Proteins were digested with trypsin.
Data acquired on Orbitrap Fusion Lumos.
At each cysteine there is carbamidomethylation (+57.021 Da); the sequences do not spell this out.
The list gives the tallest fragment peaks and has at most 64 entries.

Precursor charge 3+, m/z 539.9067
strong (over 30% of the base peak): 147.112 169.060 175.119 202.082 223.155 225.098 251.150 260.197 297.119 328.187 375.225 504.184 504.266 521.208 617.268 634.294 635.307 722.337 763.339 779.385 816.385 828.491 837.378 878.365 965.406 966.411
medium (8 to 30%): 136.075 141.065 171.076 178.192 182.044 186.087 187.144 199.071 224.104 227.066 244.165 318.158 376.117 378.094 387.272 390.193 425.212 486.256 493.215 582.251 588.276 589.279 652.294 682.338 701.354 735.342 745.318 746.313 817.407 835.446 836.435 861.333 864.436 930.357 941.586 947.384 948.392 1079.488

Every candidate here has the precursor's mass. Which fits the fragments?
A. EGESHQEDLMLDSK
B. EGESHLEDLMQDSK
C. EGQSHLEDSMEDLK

C
b and y ions matched in the spectrum: 1 for A, 2 for B and 11 for C.

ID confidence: confident, 99%
What each peak is: 147.112 = y1; 169.060 = b2-H2O; 186.087 = internal GQ; 223.155 = internal HL-CO; 225.098 = internal SH; 251.150 = internal HL; 260.197 = y2; 297.119 = b3-H2O; 318.158 = y5++; 375.225 = y3; 376.117 = internal MED; 486.256 = y4-H2O; 504.266 = y4; 521.208 = b5-H2O; 634.294 = b6-H2O; 635.307 = y5; 652.294 = b6; 722.337 = y6; 763.339 = b7-H2O; 837.378 = y7; 878.365 = b8-H2O; 948.392 = y8-H2O; 965.406 = b9-H2O; 966.411 = y8; 1079.488 = y9